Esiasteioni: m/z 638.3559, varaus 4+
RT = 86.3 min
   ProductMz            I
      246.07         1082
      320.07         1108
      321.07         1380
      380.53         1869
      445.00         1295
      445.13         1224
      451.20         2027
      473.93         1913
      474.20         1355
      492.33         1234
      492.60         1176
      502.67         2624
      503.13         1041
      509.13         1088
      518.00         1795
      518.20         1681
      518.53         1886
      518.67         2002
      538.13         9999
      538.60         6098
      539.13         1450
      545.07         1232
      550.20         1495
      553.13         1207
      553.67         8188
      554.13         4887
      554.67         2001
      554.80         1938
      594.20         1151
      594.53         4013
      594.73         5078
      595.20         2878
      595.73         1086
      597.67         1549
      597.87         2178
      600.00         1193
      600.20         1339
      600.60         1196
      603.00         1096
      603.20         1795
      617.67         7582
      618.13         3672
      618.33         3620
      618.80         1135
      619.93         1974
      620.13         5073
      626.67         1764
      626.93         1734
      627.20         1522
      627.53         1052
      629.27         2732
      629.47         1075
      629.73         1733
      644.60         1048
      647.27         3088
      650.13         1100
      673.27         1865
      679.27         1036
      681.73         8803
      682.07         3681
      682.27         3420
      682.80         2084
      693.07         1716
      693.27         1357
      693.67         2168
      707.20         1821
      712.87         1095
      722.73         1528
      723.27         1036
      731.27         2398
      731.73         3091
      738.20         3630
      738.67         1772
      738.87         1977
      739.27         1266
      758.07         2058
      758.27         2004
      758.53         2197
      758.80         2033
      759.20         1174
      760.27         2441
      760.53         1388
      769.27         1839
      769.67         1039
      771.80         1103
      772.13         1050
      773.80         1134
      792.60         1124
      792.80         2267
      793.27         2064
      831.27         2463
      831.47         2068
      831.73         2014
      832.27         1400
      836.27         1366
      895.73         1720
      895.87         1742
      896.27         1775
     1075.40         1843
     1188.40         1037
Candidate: (tmtpro)-LNDLEDALQQAK(tmtpro)EDLAR (99%)
Modifications: a TMTpro tag on the N-terminus and a TMTpro tag on K12
Calculated mass: 2549.3946 Da
Precursor error: -0.1 ppm
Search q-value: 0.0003
Protein: Keratin, type II cytoskeletal 1 (KRT1, P04264)
Measured neutral mass: 2549.394 Da
Residues whose order the peaks leave open: L1-D3, D6-A7, D14-L15, A16-R17
Annotated peaks: y2 (246.07) | y4 (474.20) | y7++ (554.13) | b8++ (594.73) | y5 (603.20) | y8++ (617.67) | b3 (647.27) | y9++ (681.73) | y10++ (738.20) | b11++ (758.53) | b4 (760.53) | y12++ (831.47) | y13++ (896.27)

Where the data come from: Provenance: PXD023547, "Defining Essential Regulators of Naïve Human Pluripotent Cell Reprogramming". This sample is of Homo sapiens origin. Sample details: material: pluripotent stem cell chromatin; extract: anti-PCGF3+5 chromatin immunoprecipitation (RIME). Proteins were cut into peptides with trypsin. Spectra were acquired by CID fragmentation; the instrument was Orbitrap Fusion Lumos. Fragment masses are of low resolution, good to about 0.5 m/z.